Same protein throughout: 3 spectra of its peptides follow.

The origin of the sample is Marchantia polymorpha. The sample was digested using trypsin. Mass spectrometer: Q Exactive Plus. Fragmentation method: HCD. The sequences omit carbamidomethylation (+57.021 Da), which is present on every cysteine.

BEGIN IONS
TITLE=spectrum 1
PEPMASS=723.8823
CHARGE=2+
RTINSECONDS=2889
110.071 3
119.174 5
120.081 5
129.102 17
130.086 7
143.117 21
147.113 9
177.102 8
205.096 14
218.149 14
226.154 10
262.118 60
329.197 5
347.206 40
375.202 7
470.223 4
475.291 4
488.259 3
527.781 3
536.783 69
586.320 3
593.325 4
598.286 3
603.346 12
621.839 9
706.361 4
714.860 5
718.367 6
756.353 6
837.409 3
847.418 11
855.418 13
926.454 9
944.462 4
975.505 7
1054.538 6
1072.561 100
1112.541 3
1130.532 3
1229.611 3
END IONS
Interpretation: GFGIPKEDQGTVAK [firm, 99%]
Peaks accounted for: [(120.081, "imm F"), (129.102, "y1-H2O"), (130.086, "y1-NH3"), (147.113, "y1"), (177.102, "a2"), (205.096, "b2"), (218.149, "y2"), (226.154, "int(PK)"), (262.118, "b3"), (347.206, "a4"), (375.202, "b4"), (470.223, "int(PKED)"), (475.291, "y5"), (488.259, "y9^2"), (527.781, "y10-H2O^2"), (536.783, "y10^2"), (586.320, "y6-NH3"), (593.325, "y11^2"), (598.286, "int(PKEDQ)"), (603.346, "y6"), (621.839, "y12^2"), (718.367, "y7"), (847.418, "y8"), (975.505, "y9"), (1054.538, "y10-H2O"), (1072.561, "y10"), (1112.541, "b11-H2O"), (1130.532, "b11"), (1229.611, "b12")]

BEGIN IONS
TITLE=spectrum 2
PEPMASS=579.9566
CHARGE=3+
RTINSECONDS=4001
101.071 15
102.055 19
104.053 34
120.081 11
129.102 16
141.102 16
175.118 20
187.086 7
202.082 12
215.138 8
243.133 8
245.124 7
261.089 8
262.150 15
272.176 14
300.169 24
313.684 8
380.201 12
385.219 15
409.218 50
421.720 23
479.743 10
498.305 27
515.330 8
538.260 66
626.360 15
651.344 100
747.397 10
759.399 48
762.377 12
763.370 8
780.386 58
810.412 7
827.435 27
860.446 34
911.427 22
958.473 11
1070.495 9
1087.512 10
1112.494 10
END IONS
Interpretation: KANALQSNMELEFSR [firm, 99%]
Peaks accounted for: [(101.071, "imm Q"), (102.055, "imm E"), (104.053, "imm M"), (120.081, "imm F"), (175.118, "y1"), (202.082, "int(SN)"), (215.138, "int(EL-CO)"), (243.133, "int(EL)"), (245.124, "y2-NH3"), (261.089, "int(ME)"), (262.150, "y2"), (313.684, "b6^2"), (385.219, "b4"), (409.218, "y3"), (479.743, "b9^2"), (498.305, "b5"), (538.260, "y4"), (626.360, "b6"), (651.344, "y5"), (762.377, "y6-H2O"), (780.386, "y6"), (810.412, "b8-NH3"), (827.435, "b8"), (911.427, "y7"), (958.473, "b9"), (1070.495, "b10-NH3"), (1087.512, "b10"), (1112.494, "y9")]

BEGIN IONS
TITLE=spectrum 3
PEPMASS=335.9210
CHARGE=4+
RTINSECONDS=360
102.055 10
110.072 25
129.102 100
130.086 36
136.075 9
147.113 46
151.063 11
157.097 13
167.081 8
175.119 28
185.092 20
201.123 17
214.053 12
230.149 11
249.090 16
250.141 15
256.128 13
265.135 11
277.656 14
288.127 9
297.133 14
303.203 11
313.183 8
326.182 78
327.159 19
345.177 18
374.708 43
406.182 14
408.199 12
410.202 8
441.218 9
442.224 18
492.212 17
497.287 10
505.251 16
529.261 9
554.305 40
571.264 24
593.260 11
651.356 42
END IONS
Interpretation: TM[Oxidation]TKDPPGGHGVK [firm, 99%]
Peaks accounted for: [(110.072, "imm H"), (129.102, "y1-H2O"), (130.086, "y1-NH3"), (147.113, "y1"), (157.097, "int(GV)"), (185.092, "b2-CH4SO"), (230.149, "int(TK)"), (249.090, "b2"), (250.141, "y8^3"), (277.656, "y6^2"), (288.127, "b5-H2O^2"), (297.133, "b5^2"), (303.203, "y3"), (326.182, "y7^2"), (345.177, "int(TKD)"), (374.708, "y8^2"), (406.182, "int(PGGHG)"), (492.212, "int(M[Oxidation]TKD)"), (497.287, "y5"), (505.251, "int(PGGHGV)"), (529.261, "b5-CH4SO"), (554.305, "y6"), (593.260, "b5"), (651.356, "y7")]

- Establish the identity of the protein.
  aconitate hydratase (AXG93_1409s1050, A0A176WHX0).

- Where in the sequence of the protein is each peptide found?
  KANALQSNMELEFSR (373-387), GFGIPKEDQGTVAK (639-652), TMTKDPPGGHGVK (889-901).

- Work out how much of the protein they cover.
  Sequence coverage is 4% (42 of 1132 residues).